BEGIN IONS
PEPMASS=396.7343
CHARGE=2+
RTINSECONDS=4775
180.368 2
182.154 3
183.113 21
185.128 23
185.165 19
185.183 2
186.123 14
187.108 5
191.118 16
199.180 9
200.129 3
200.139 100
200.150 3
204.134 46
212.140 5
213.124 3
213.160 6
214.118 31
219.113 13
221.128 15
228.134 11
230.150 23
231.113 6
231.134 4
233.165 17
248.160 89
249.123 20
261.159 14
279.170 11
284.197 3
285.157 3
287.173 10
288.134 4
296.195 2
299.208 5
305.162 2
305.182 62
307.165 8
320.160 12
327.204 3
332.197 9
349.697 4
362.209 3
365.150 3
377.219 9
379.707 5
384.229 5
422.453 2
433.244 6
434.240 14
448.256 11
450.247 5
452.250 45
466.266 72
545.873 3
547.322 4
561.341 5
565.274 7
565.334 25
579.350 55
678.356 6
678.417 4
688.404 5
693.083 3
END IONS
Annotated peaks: 248.160 [y2 +TK]; 466.266 [y4 +AF]; 579.350 [y5 +I]; 678.417 [y6 +V]; 214.118 [b3 +GGV]; 327.204 [b4 +I]; 230.150 [y2-H2O]; 231.134 [y2-NH3]; 377.219 [y3-H2O]; 448.256 [y4-H2O]; 561.341 [y5-H2O]; 186.123 [a3]; 299.208 [a4]; 284.197 [internal VIA]; 320.160 [internal AFT]; 332.197 [internal IAF]; 433.244 [internal IAFT]
Leading candidate: GGVIAFTK (confidence 75%); alternatively NIIFTGK (confidence 10%)
Precursor neutral mass: 791.454 Da

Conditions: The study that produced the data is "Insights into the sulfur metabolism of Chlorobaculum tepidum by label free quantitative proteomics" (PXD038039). Source species: Chlorobaculum tepidum TLS. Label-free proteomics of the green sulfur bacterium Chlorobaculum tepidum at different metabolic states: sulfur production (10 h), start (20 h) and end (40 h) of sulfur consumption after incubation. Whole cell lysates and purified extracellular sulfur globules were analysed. The sample: material: whole cell lysate; time: 20 hours post incubation. The protease used was trypsin. Ions fragmented via HCD.